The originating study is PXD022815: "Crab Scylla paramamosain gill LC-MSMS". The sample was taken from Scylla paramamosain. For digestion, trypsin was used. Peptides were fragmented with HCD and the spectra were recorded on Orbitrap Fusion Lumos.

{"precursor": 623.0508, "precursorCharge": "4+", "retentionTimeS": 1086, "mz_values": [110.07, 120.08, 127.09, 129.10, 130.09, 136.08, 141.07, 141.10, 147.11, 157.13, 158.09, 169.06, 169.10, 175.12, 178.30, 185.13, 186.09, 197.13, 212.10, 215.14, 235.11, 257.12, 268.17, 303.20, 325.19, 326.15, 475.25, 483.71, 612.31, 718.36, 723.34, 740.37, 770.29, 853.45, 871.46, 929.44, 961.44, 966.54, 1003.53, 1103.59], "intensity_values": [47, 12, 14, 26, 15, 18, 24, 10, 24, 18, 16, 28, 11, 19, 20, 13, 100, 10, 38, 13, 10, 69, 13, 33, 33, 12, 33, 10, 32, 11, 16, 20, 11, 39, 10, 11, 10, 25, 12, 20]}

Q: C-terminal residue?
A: Lysine, written K.

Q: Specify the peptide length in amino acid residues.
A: It contains 23 residues.

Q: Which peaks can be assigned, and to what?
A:
Imm-H	110.07
y1-H2O	129.10
y1-NH3	130.09
y1	147.11
internal AL-CO	157.13
a2	158.09
b2-NH3	169.06
internal AL	185.13
b2	186.09
internal LT-H2O	197.13
internal PN	212.10
internal LT	215.14
b3	257.12
y3	303.20
internal PNN	326.15
y5	475.25
y6	612.31
y13++	718.36
y7-NH3	723.34
y7	740.37
y8	853.45
y17-CH4SO++	929.44
y17++	961.44
y9	966.54
y10	1103.59

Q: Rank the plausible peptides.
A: ANALTPNNEEM[+15.9949]GQHLIQHGDGVK
Posterior probability: 99%

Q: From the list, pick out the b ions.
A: b2 and b3.

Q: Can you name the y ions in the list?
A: y1, y3, y5, y6, y7, y8, y9, y10, y13 and y17.

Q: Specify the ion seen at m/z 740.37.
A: Peak at m/z 740.37, assigned y7: the last 7 residues (QHGDGVK), charge 1+.